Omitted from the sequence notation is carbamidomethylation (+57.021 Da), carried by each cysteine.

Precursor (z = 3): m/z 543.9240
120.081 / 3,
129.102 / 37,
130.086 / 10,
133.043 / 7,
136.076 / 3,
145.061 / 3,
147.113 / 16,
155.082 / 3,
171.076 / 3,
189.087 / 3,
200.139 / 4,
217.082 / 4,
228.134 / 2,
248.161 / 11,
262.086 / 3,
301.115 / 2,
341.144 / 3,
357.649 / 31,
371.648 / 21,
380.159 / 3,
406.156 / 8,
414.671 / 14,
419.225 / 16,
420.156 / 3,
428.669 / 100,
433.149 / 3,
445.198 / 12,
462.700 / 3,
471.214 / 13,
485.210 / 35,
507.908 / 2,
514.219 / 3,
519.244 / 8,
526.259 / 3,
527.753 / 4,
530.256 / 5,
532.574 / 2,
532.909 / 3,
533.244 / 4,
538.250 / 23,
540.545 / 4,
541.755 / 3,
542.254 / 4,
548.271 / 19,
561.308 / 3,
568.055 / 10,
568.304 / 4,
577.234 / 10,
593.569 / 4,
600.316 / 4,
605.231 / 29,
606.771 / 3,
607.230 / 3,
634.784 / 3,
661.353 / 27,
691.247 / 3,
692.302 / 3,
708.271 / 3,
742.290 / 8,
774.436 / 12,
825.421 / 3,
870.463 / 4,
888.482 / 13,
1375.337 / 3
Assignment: RCGACHNLIEGNTK
Match confidence: 0.99
PTMs: only the fixed ones
Elemental formula: C64H108N24O22S2
Monoisotopic mass: 1628.7511 Da
Precursor mass error: -0.6 ppm
Bond coverage: 10 of 13
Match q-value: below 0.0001
Protein match: Uncharacterized protein (NEMVEDRAFT_v1g177334, A7RFX6)
Location: 498-511
Measured neutral mass: 1628.750 Da
Residues whose order the peaks leave open: R1-A4
Fragment annotation: 428.669 [b7(2+)]; 129.102 [y1-H2O]; 485.210 [b8(2+)]; 605.231 [b5]; 661.353 [y6]; 538.250 [precursor-NH3(3+)]; 371.648 [b6(2+)]; 548.271 [y5]; 147.113 [y1]; 419.225 [y4]; 888.482 [y8]; 445.198 [b4]; 774.436 [y7]; 248.161 [y2]; 577.234 [a5]; 130.086 [y1-NH3]; 742.290 [b6]; 133.043 [immonium C(cam)]; 530.256 [y5-H2O]; 533.244 [b9-NH3(2+)]; 200.139 [NL-CO internal]; 870.463 [y8-H2O]; 420.156 [b7-NH3(2+)]; 634.784 [b11(2+)]; 541.755 [b9(2+)]; 228.134 [NL internal]; 301.115 [EGN internal]

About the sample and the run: organism=Nematostella vectensis. Digestion was done with trypsin. Data were collected with HCD fragmentation on Q Exactive.